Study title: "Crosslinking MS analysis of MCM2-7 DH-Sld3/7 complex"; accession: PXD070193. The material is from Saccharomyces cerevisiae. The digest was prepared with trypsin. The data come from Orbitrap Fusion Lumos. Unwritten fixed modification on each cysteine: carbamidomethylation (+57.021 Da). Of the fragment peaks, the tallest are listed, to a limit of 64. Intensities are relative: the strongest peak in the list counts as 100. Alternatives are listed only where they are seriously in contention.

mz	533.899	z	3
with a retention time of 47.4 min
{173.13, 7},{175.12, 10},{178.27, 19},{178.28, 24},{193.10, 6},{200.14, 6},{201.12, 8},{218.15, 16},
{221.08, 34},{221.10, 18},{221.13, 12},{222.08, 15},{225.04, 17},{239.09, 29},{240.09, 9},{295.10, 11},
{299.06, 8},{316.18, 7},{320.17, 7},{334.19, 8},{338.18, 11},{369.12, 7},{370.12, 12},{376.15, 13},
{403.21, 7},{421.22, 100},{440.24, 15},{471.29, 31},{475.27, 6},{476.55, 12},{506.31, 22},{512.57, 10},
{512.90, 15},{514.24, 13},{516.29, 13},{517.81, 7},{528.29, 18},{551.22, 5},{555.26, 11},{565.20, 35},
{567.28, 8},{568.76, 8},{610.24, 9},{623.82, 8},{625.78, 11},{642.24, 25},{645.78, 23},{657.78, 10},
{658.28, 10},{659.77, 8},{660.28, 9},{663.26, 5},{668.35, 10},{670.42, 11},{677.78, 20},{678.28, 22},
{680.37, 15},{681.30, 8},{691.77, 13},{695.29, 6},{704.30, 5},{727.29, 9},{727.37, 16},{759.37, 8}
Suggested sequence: GDINVCLM(+15.99)GDPGVAK, carrying a calcium ion in place of two protons (+37.947 Da) at an undetermined site [0.40]
Measured neutral mass: 1598.675 Da
Peak labels:
{173.13, 7} ?,{175.12, 10} ?,{178.27, 19} ?,{178.28, 24} ?,{193.10, 6} ?,{200.14, 6} y2-H2O,{201.12, 8} y2-NH3,{218.15, 16} y2,
{221.08, 34} ?,{221.10, 18} ?,{221.13, 12} ?,{222.08, 15} ?,{225.04, 17} ?,{239.09, 29} ?,{240.09, 9} ?,{295.10, 11} ?,
{299.06, 8} ?,{316.18, 7} ?,{320.17, 7} ?,{334.19, 8} ?,{338.18, 11} ?,{369.12, 7} ?,{370.12, 12} ?,{376.15, 13} ?,
{403.21, 7} ?,{421.22, 100} ?,{440.24, 15} ?,{471.29, 31} y5,{475.27, 6} ?,{476.55, 12} y13^3,{506.31, 22} ?,{512.57, 10} parent-CH4SO^3,
{512.90, 15} parent-CH4SO^3 isotope,{514.24, 13} ?,{516.29, 13} ?,{517.81, 7} ?,{528.29, 18} ?,{551.22, 5} y10^2,{555.26, 11} ?,{565.20, 35} ?,
{567.28, 8} ?,{568.76, 8} ?,{610.24, 9} ?,{623.82, 8} ?,{625.78, 11} y12-CH4SO^2,{642.24, 25} ?,{645.78, 23} ?,{657.78, 10} y12^2,
{658.28, 10} y12^2 isotope,{659.77, 8} ?,{660.28, 9} ?,{663.26, 5} ?,{668.35, 10} ?,{670.42, 11} ?,{677.78, 20} ?,{678.28, 22} ?,
{680.37, 15} ?,{681.30, 8} ?,{691.77, 13} ?,{695.29, 6} ?,{704.30, 5} ?,{727.29, 9} ?,{727.37, 16} ?,{759.37, 8} ?